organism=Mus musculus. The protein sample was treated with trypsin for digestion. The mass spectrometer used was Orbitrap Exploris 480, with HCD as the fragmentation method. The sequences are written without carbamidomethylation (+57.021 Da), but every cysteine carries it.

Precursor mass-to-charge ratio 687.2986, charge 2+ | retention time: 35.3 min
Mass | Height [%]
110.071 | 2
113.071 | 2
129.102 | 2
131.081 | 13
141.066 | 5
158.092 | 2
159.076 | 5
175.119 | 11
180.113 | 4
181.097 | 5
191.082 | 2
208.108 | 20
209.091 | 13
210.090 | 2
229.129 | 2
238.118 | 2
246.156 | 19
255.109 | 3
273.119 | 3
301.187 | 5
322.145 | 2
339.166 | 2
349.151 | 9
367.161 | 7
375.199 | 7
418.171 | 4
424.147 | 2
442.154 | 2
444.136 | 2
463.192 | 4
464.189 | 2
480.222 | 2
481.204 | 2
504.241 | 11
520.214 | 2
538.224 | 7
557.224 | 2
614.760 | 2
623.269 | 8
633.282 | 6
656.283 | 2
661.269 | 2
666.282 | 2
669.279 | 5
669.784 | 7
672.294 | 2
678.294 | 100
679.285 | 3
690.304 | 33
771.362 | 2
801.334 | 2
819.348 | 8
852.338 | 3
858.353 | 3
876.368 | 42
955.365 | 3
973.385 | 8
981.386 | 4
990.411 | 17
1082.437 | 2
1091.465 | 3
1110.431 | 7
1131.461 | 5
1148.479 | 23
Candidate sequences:
1. QPGTNGEGEEEAR (99%)
Modifications: none
Precursor mass error: -2.1 ppm
Backbone bonds with an ion: 12 of 12
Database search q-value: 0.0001
Taxon: Mus musculus
Precursor neutral mass: 1372.583 Da
Peak identities: 175.119 is y(1), 246.156 is y(2), 375.199 is y(3), 504.241 is y(4), 633.282 is y(5), 690.304 is y(6), 819.348 is y(7), 876.368 is y(8), 990.411 is y(9), 1091.465 is y(10), 1148.479 is y(11), 623.269 is y(12)++, 158.092 is y(1)-NH3, 229.129 is y(2)-NH3, 672.294 is y(6)-H2O, 801.334 is y(7)-H2O, 858.353 is y(8)-H2O, 973.385 is y(9)-NH3, 1131.461 is y(11)-NH3, 614.760 is y(12)-NH3++, 208.108 is b(2)-H2O, 209.091 is b(2)-NH3, 367.161 is b(4)-NH3, 480.222 is b(5)-H2O, 481.204 is b(5)-NH3, 538.224 is b(6)-NH3, 666.282 is b(7)-H2O, 981.386 is b(10)-H2O, 1110.431 is b(11)-H2O, 678.294 is p-H2O++, 131.081 is GT-CO internal, 141.066 is GT-H2O internal, 159.076 is GT internal, 255.109 is GTN-H2O internal, 273.119 is GTN internal